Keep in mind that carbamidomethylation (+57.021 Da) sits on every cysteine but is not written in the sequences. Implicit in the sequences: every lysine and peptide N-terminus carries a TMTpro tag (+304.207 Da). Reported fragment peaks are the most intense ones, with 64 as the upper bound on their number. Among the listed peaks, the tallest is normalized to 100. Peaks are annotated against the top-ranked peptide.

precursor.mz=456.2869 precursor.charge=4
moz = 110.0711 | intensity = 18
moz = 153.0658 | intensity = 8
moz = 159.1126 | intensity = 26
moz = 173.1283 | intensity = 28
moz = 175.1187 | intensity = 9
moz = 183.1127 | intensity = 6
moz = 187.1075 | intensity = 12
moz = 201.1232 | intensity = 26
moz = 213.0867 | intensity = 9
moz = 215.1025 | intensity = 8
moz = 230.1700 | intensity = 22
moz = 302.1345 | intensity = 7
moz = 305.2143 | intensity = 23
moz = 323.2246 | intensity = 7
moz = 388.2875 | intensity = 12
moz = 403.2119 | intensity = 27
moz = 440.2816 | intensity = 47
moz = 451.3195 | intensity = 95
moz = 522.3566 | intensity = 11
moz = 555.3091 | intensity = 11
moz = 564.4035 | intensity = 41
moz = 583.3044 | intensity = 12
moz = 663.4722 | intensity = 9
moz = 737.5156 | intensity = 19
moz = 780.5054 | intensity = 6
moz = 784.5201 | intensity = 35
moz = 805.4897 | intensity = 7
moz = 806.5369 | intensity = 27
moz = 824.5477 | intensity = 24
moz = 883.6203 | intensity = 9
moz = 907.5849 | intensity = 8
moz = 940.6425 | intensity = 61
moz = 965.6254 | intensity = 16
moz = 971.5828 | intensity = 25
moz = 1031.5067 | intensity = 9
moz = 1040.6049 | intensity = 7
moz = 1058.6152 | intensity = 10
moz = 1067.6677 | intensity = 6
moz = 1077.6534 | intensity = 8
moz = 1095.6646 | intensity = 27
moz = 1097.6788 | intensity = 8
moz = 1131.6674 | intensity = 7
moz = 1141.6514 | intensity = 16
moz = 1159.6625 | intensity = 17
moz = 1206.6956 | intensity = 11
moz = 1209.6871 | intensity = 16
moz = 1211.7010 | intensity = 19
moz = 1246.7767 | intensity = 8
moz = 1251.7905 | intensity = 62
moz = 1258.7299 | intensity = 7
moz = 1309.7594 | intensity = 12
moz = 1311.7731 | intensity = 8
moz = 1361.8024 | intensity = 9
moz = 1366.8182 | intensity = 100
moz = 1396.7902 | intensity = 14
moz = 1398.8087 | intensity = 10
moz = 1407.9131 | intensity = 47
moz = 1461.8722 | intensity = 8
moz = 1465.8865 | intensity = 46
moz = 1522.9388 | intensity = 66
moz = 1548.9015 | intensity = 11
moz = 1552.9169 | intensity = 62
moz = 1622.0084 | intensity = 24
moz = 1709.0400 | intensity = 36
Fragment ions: y1 451.32 | y2 564.40 | y3 663.47 | b1 737.52 | b2 824.55 | b3 971.58 | b4 1058.62 | b5 1159.66 | b6 1258.73 | b2-H2O 806.54 | b3-CH4SO 907.58 | b4-H2O 1040.60 | b5-CH4SO 1095.66 | b5-H2O 1141.65 | a5 1131.67 | intact tag 305.21
Likeliest peptide: KSM[Oxidation]STVIK
Match probability: 50%
Other possibilities: KSM[Oxidation]STVLK [50%]
The sequence fits with Ile and with Leu.
Neutral mass: 1821.118 Da

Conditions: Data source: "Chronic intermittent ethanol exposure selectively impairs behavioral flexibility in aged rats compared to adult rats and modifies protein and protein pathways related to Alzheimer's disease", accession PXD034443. The sample derives from Rattus norvegicus. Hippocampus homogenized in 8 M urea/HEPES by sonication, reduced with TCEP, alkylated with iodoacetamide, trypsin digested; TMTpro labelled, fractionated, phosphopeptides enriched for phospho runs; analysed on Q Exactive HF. The sample: material: hippocampus; time: young adult (8 weeks old at start); tmt mix: ethanol gavage and water gavage rats; fraction: 18. The protease used was trypsin. Spectrometer: Q Exactive HF.